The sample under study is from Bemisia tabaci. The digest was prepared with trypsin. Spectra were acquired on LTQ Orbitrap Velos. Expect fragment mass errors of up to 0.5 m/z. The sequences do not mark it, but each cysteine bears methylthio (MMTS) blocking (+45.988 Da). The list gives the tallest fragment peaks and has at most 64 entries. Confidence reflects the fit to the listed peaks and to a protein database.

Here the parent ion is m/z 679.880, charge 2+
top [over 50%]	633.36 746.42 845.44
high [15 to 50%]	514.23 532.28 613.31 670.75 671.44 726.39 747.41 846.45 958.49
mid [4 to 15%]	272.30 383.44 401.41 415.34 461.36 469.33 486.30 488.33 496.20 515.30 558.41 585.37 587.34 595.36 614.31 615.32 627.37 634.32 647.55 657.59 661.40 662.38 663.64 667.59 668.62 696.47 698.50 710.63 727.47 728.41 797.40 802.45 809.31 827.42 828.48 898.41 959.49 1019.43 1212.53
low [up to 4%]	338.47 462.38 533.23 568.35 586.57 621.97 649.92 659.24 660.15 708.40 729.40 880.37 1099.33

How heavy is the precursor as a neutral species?
Taking the proton mass 1.00728 off the m/z and then multiplying by 2 gives 1357.745 Da.

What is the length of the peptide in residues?
Its length is 13 residues.

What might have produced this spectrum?
VGDEIVITANTVK (very strong, 99%)

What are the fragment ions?
845.44 [y(8)], 746.42 [y(7)], 633.36 [y(6)], 613.31 [b(6)], 514.23 [b(5)], 670.75 [parent-H2O^2+], 532.28 [y(5)], 846.45 [y(8) iso1], 726.39 [b(7)], 747.41 [y(7) iso1], 958.49 [y(9)], 461.36 [y(4)], 486.30 [a(5)], 496.20 [b(5)-H2O], 809.31 [b(8)-H2O], 898.41 [b(9)], 827.42 [b(8)], 614.31 [b(6) iso1], 595.36 [b(6)-H2O], 727.47 [b(7) iso1], 634.32 [y(6) iso1], 959.49 [y(9) iso1], 1212.53 [b(12)], 533.23 [y(5) iso1], 880.37 [b(9)-H2O], 462.38 [y(4) iso1], 708.40 [b(7)-H2O]